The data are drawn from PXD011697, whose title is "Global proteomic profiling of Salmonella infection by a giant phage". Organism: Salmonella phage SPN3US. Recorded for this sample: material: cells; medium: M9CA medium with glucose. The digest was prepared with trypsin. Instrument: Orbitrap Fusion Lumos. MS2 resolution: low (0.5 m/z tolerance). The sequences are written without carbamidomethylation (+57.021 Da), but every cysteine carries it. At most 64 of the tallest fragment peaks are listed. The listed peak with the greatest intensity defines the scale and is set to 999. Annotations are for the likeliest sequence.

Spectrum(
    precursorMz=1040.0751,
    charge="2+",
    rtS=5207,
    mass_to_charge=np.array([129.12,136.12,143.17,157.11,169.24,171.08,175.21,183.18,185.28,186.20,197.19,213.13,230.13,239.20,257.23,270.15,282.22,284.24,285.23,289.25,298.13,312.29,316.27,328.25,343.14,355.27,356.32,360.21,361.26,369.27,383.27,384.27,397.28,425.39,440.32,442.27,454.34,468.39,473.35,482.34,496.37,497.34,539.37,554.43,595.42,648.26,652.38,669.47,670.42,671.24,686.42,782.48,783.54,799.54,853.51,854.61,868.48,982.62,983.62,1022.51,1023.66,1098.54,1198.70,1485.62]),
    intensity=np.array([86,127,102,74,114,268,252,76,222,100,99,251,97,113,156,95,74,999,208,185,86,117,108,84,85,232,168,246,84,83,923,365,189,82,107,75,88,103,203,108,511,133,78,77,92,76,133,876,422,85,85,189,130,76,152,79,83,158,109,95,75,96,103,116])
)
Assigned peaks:
175.21 → y1 +R
289.25 → y2 +N
360.21 → y3 +A
473.35 → y4 +L
669.47 → y6 +PV
782.48 → y7 +L
853.51 → y8 +A
1198.70 → y11 +TDE
171.08 → b2 +AV
284.24 → b3 +I
383.27 → b4 +V
496.37 → b5 +I
595.42 → b6 +V
157.11 → y1-H2O
343.14 → y3-NH3
554.43 → y5-H2O
143.17 → a2
355.27 → a4
468.39 → a5
652.38 → b7 or y6-NH3
982.62 → y9 or b10
361.26 → y3 isotope
497.34 → b5 isotope
670.42 → y6 isotope
854.61 → y8 isotope
Proposed peptide: AVIVIVGDNTDEALPVLANR 99%
Monoisotopic mass: 2078.1372 Da
Intensity explained: 59%
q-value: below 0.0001
Neutral mass: 2078.136 Da